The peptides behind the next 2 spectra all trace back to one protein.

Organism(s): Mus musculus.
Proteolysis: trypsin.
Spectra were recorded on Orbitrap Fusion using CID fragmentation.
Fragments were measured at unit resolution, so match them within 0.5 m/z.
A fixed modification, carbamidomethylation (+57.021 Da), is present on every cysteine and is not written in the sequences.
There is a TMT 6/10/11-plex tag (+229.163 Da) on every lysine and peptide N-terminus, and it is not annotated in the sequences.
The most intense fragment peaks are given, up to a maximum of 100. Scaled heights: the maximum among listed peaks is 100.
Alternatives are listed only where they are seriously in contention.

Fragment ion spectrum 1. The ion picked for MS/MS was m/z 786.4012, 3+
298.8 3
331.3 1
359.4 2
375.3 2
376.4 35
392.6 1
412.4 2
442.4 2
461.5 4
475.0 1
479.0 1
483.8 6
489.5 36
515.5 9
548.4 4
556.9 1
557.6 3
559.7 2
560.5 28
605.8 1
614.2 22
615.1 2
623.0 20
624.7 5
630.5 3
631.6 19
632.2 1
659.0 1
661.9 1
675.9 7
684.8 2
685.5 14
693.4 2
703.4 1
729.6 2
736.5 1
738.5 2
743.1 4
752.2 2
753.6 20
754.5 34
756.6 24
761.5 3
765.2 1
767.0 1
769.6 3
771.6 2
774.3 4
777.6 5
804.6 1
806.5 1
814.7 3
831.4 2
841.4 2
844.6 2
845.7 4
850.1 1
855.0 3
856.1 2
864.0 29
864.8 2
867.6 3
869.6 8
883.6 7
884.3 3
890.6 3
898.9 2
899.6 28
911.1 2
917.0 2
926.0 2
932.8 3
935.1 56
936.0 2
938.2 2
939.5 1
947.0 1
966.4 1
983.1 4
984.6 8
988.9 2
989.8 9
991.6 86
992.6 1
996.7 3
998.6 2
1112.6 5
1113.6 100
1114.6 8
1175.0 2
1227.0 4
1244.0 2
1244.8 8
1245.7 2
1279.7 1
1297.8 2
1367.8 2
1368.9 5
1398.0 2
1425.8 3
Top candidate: CAYCVTEPSAGSDVAAIK (prob. 0.99)
Interpreted peaks:
* 376.4 = y(1)+
* 489.5 = y(2)+
* 560.5 = y(3)+
* 631.6 = y(4)+
* 845.7 = y(6)+
* 932.8 = y(7)+
* 989.8 = y(8)+
* 1244.8 = y(11)+
* 623.0 = y(11)++
* 867.6 = y(15)++
* 461.5 = b(2)+
* 883.6 = b(5)+
* 1113.6 = b(7)+
* 1425.8 = b(11)+
* 814.7 = b(13)++
* 864.0 = b(14)++
* 899.6 = b(15)++
* 935.1 = b(16)++
* 991.6 = b(17)++
* 614.2 = y(11)-H2O++
* 675.9 = b(10)-H2O++
* 855.0 = b(14)-H2O++
* 890.6 = b(15)-H2O++
* 984.6 = b(6)+ or y(17)++
* 1114.6 = b(7)+ iso1
* 1245.7 = y(11)+ iso1

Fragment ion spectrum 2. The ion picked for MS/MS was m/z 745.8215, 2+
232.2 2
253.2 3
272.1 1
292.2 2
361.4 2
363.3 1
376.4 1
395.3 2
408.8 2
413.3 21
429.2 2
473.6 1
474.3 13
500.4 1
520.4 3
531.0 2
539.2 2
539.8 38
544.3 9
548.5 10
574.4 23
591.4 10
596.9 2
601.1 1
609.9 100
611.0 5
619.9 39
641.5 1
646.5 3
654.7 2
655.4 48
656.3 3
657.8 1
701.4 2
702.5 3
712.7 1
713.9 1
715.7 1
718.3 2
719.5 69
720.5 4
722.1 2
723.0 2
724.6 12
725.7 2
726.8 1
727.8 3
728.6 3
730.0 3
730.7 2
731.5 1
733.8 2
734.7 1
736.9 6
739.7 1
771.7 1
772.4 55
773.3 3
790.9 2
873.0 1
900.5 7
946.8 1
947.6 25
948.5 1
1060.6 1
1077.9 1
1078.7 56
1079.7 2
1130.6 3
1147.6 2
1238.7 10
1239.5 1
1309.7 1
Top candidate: MTEQPMMCAY (prob. 0.99)
Interpreted peaks:
* 253.2 = y(2)+
* 413.3 = y(3)+
* 544.3 = y(4)+
* 772.4 = y(6)+
* 900.5 = y(7)+
* 1130.6 = y(9)+
* 591.4 = b(3)+
* 719.5 = b(4)+
* 947.6 = b(6)+
* 1078.7 = b(7)+
* 1238.7 = b(8)+
* 395.3 = y(3)-H2O+
* 574.4 = b(3)-NH3+
* 702.5 = b(4)-NH3+
* 736.9 = p-H2O++
* 720.5 = b(4)+ iso1
* 773.3 = y(6)+ iso1
* 948.5 = b(6)+ iso1
* 1079.7 = b(7)+ iso1
* 1239.5 = b(8)+ iso1

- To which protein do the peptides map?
  Medium-chain specific acyl-CoA dehydrogenase, mitochondrial (Acadm, P45952).

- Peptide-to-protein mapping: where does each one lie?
  MTEQPMMCAY (149-158), CAYCVTEPSAGSDVAAIK (156-173).

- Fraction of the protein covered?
  In residues: 25 of 421, or 6%.